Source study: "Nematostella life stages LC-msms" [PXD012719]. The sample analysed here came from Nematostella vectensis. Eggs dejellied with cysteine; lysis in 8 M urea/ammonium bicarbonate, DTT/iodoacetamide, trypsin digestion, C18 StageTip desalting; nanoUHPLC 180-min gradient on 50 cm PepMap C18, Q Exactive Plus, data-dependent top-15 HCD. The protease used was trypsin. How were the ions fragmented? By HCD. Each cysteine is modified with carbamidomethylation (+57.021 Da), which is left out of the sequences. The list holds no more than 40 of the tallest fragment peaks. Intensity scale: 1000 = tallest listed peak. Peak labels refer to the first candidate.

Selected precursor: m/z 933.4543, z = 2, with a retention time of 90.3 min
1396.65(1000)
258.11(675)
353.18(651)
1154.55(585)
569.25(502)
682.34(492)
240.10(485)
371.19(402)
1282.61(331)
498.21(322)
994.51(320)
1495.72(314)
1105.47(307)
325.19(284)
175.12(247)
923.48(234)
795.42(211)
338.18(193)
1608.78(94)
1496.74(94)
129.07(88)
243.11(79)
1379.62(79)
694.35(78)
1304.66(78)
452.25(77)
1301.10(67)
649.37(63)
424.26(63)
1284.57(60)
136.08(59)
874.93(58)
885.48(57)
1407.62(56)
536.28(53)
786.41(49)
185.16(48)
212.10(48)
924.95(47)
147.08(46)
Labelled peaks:
* 175.12 = y1 +R
* 338.18 = y2 +Y
* 498.21 = y3 +C
* 569.25 = y4 +A
* 682.34 = y5 +L
* 795.42 = y6 +I
* 923.48 = y7 +Q
* 994.51 = y8 +A
* 1154.55 = y9 +C
* 1282.61 = y10 +Q
* 1396.65 = y11 +N
* 1495.72 = y12 +V
* 258.11 = b2 +EQ
* 371.19 = b3 +L
* 1379.62 = y11-NH3
* 240.10 = b2-H2O
* 353.18 = b3-H2O
* 452.25 = b4-H2O
* 694.35 = b6-H2O
* 924.95 = prec-NH3^2
* 243.11 = internal NQ
* 136.08 = Y immonium
Best match: EQLVNQCAQILACYR
Probability: 99%
Mods: only the fixed ones
Chemical formula: C78H128N24O25S2
Calculated mass: 1864.8924 Da
Cleavages seen: 13 of 14
Order not fixed by the main ion series: E1-Q2